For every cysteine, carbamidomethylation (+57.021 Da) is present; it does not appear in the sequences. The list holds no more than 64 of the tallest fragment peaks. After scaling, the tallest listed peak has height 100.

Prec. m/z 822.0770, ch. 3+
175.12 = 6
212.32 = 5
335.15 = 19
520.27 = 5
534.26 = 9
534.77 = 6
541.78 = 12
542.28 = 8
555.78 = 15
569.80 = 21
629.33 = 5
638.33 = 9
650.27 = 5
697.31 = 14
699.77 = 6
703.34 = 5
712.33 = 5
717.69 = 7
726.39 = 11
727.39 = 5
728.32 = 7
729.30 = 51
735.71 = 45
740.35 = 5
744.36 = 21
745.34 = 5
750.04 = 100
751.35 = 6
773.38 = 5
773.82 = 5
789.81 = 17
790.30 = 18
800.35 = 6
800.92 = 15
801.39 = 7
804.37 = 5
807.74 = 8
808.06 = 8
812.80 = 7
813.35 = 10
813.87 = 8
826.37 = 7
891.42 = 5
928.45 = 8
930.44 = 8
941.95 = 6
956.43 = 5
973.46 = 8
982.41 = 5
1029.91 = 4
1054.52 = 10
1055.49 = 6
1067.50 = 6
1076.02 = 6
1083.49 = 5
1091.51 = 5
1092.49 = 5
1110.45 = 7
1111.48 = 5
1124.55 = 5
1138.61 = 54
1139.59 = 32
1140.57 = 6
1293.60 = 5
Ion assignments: y1 (175.12); y10++ (569.80); y11-H2O++ (629.33); y11++ (638.33); b12++ (712.33); y6 (726.39); y19+++ (750.04); y15++ (891.42); y8 (928.45); y16++ (941.95); y18-NH3++ (1067.50); y18++ (1076.02); y19++ (1124.55); y10 (1138.61)
Match: TDPPK(carb)THMTHHPISDHEATLR
Confidence: fairly high
Modifications: carbamylation on K5
Chemical formula: C104H162N34O34S
Theoretical neutral mass: 2463.1713 Da
Mass error: +15.3 ppm
Backbone bonds with an ion: 10 of 20
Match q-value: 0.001
From protein: HLA class I histocompatibility antigen, A alpha chain (HLA-A, P04439)
Protein positions: 206-226
Species: Homo sapiens

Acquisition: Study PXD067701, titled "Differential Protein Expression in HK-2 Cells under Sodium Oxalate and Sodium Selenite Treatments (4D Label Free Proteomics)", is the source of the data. Sample from Homo sapiens. Urea lysis, FASP trypsin digestion; nanoLC (EASY nLC 1200, 30 cm C18, 150 min gradient) on Q Exactive HF-X, data-dependent acquisition, HCD top 60. Recorded for this sample: strain: HK-2; material: cells. Cleavage enzyme: trypsin. These are HCD spectra.